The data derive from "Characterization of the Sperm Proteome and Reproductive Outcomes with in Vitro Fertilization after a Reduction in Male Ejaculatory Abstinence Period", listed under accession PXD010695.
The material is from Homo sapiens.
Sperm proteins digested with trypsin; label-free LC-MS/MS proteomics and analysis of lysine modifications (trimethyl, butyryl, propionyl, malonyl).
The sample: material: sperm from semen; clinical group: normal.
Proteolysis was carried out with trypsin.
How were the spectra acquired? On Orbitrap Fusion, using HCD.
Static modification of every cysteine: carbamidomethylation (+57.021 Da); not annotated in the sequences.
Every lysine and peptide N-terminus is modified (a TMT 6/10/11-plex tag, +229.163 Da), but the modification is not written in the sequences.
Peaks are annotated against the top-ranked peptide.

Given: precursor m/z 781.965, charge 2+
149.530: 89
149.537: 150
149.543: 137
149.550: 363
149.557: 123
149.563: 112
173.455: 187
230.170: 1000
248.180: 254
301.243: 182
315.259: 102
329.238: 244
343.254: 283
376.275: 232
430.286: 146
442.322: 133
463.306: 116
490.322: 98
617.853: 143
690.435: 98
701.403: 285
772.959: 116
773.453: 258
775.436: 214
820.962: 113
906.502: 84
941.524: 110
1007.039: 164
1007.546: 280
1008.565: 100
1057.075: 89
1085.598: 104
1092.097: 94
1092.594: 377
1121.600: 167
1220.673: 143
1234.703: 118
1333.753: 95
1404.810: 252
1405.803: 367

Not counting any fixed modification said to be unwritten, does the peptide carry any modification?
No, nothing to report.

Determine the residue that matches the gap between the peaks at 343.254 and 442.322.
A gap of 99.068 fits valine (V), residue mass 99.068.

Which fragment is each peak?
230.170  whole tag
315.259  a1
343.254  b1
376.275  y1
442.322  b2
463.306  y2
690.435  y4
772.959  p-18^2
773.453  p-17^2
906.502  y6
1007.546  y7
1121.600  y8
1220.673  y9

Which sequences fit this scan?
1) LVNTSENLSK	confident

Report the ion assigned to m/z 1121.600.
The peak at m/z 1121.600 comes from y8, that is, the last 8 residues (NTSENLSK), charge 1+.

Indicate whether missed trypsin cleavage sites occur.
Zero.